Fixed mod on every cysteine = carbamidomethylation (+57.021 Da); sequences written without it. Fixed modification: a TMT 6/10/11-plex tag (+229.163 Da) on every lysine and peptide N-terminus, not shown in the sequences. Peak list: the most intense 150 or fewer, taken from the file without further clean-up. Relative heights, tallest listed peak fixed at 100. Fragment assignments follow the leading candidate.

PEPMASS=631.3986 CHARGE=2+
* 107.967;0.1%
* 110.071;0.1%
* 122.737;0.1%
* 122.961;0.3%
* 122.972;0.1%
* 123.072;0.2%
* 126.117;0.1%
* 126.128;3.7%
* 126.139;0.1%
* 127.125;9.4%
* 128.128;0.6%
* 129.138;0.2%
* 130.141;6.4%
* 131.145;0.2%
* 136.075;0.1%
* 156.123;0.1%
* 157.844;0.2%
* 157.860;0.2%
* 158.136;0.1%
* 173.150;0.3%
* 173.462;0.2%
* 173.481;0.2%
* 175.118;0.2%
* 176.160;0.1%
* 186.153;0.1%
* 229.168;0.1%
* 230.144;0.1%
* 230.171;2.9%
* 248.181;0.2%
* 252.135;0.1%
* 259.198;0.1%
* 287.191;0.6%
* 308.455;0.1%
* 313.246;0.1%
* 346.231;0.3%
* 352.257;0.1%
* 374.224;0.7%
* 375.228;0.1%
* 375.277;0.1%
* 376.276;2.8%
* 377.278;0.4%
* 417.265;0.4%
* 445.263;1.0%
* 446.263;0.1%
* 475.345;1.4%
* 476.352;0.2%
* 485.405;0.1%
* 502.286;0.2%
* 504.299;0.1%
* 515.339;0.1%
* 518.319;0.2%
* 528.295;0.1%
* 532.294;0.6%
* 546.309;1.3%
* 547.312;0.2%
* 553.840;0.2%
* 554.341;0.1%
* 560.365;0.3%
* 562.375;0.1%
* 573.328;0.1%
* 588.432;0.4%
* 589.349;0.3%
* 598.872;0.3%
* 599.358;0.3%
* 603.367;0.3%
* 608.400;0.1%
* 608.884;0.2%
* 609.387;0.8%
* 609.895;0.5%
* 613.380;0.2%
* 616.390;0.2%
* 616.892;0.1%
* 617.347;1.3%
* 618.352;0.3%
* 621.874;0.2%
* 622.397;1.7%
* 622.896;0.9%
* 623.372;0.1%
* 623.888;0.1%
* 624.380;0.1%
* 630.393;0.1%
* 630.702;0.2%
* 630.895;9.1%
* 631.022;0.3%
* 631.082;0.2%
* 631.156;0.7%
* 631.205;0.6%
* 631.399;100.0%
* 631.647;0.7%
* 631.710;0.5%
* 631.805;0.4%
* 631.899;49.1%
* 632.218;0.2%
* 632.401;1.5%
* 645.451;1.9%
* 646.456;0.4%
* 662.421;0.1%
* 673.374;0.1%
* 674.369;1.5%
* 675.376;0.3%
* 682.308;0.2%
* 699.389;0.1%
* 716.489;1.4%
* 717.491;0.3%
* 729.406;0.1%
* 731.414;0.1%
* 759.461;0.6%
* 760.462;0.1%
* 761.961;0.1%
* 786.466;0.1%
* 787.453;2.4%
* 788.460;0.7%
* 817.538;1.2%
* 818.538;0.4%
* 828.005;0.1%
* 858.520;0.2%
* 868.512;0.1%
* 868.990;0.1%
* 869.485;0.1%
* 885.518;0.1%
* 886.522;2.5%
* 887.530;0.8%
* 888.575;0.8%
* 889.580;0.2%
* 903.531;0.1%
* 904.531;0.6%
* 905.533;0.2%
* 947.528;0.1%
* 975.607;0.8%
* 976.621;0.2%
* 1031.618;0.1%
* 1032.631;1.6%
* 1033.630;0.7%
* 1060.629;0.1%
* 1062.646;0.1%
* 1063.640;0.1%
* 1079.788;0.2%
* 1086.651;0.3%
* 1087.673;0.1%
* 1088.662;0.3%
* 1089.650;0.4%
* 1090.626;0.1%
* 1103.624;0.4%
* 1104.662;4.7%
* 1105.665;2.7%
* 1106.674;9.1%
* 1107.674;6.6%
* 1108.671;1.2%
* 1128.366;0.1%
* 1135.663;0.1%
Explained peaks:
126.117 reporter ion
126.128 reporter ion
127.125 reporter ion
128.128 reporter ion
129.138 reporter ion
130.141 reporter ion
131.145 reporter ion
230.171 whole tag
259.198 a1
287.191 b1
346.231 a2
374.224 b2
375.228 b2 M+1
376.276 y1
377.278 y1 M+1
417.265 a3
445.263 b3
446.263 b3 M+1
475.345 y2
476.352 y2 M+1
518.319 a4
528.295 b4-18
546.309 b4
547.312 b4 M+1
588.432 y3
589.349 a5
617.347 b5
618.352 b5 M+1
622.397 precursor-18(2+)
622.896 precursor-18(2+) M+1
631.399 precursor(2+)
645.451 y4
646.456 y4 M+1
674.369 b6
675.376 b6 M+1
716.489 y5
717.491 y5 M+1
759.461 a7
760.462 a7 M+1
787.453 b7
788.460 b7 M+1
817.538 y6
818.538 y6 M+1
868.512 b8-18
886.522 b8
887.530 b8 M+1
888.575 y7
889.580 y7 M+1
975.607 y8
Proposed peptide: GSATAGLVK, 99%
Mods: only the fixed ones
Formula: C50[13C]8H102N12[15N]2O16
Monoisotopic mass: 1260.7807 Da
Share of listed intensity explained: 60%
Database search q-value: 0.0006
Neutral mass: 1260.783 Da
Termini: one end was not made by the enzyme

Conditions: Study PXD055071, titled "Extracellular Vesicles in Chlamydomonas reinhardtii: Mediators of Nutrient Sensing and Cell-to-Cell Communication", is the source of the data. The sample material stems from Chlamydomonas reinhardtii. Cells grown in TAP or nitrogen-free TAP under continuous light at 25 °C; extracellular vesicles isolated from culture medium and proteins analysed by LC-MS/MS on an Orbitrap Fusion. Sample details: material: extracellular vesicles from culture medium. Proteolysis: trypsin. MS/MS on Orbitrap Fusion, fragmentation by HCD.